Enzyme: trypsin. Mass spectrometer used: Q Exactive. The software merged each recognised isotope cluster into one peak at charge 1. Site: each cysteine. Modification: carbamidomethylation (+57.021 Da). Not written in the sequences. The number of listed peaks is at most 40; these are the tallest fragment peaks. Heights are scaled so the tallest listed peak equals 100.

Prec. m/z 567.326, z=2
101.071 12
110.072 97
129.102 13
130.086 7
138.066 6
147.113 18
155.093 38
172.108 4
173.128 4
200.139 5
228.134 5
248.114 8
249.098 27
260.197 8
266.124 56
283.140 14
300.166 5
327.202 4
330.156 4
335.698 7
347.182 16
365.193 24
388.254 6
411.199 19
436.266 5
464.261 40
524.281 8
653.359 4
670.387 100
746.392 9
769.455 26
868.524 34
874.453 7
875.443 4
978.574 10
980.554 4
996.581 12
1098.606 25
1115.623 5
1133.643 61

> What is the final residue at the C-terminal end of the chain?
The residue is lysine (K).

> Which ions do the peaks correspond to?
{"y1": 147.113, "y2": 260.197, "y3": 388.254, "y6": 670.387, "y6^2": 335.698, "y7": 769.455, "y8": 868.524, "y9": 996.581, "b2": 266.124, "b3": 365.193, "b4": 464.261, "b7": 746.392, "b8": 874.453, "y1-H2O": 129.102, "y1-NH3": 130.086, "y6-NH3": 653.359, "b2-H2O": 248.114, "b2-NH3": 249.098, "b3-H2O": 347.182, "a4": 436.266, "precursor": 1133.643, "QV-CO internal": 200.139, "QV internal": 228.134, "PGQ internal": 283.140, "QVV internal": 327.202, "PGQQ internal": 411.199, "PGQQL internal": 524.281, "imm. Q": 101.071, "imm. H": 110.072}

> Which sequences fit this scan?
HQVVPGQQLK - 99%